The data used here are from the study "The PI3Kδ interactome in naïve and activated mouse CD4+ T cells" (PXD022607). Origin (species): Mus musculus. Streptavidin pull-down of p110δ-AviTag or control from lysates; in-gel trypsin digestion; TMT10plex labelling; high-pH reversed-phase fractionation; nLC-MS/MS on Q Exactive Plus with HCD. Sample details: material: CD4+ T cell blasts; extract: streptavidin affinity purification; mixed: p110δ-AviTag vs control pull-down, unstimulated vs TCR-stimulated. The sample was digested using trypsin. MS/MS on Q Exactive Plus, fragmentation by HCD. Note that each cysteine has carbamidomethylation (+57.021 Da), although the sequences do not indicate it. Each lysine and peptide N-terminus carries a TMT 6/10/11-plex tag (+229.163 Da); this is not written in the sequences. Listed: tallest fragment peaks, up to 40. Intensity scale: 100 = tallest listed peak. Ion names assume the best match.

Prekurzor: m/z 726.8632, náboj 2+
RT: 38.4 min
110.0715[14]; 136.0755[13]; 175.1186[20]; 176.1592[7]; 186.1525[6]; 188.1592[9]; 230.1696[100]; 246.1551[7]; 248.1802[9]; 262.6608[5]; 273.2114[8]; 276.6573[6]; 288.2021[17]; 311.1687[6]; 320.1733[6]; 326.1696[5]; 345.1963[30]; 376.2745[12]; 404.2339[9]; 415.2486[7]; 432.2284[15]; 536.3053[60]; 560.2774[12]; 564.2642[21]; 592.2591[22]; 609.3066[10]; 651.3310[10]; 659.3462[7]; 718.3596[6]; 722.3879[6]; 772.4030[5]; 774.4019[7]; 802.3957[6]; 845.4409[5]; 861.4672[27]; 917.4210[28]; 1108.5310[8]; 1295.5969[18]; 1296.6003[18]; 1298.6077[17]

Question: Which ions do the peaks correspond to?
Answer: y1 +K 376.2745; y2 +C 536.3053; y3 +D 651.3310; y5 +PL 861.4672; y7 +SC 1108.5310; b1 +D 345.1963; b2 +S 432.2284; b3 +C 592.2591; b5 +PL 802.3957; b6 +D 917.4210; a2 404.2339; a3 564.2642; a5 774.4019; internal PLD 326.1696; intact tag 230.1696

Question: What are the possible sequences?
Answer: DSCPLDCK (0.99)

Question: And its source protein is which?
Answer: Serine/arginine-rich splicing factor 3 (Srsf3, P84104), residues 4 to 11.